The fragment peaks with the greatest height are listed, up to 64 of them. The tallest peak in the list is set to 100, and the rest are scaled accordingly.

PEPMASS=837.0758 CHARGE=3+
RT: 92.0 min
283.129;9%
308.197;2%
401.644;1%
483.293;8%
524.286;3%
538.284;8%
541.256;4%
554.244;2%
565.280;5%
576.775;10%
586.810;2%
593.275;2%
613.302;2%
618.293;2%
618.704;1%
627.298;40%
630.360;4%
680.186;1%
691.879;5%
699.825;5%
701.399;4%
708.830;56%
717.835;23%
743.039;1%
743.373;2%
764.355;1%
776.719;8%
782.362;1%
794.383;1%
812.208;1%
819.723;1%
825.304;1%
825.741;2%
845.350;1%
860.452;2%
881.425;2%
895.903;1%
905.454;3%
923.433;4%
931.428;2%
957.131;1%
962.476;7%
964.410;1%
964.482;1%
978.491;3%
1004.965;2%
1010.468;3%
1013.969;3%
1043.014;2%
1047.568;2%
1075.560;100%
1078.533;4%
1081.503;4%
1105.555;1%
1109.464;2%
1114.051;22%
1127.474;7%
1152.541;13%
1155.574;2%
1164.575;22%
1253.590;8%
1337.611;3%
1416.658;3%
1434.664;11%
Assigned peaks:
mz,ion
283.129,y2
308.197,int(LPP)
483.293,b5
554.244,y5
630.360,b6
701.399,b7
782.362,y7
905.454,b9
962.476,b10
1047.568,a11
1075.560,b11
1109.464,y10-H2O
1127.474,y10
1337.611,y12
1416.658,y13-H2O
1434.664,y13
Best match: ALQAVFAGM[+15.9949]GLPPITDEEVEAATY
Probability correct: 0.90
PTMs: oxidation on M9; Formula: C112H173N25O38S; Cleavages seen: 11 of 23; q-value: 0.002; Measured neutral mass: 2508.206 Da; Peptide ends: one end was not made by the enzyme

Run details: Species of origin: Salmonella enterica subsp. enterica serovar Typhimurium str. LT2. Recorded for this sample: strain: LT2; treatment: DSSO cross-linker. Digested with trypsin. Data were collected with CID fragmentation on Orbitrap Fusion Lumos.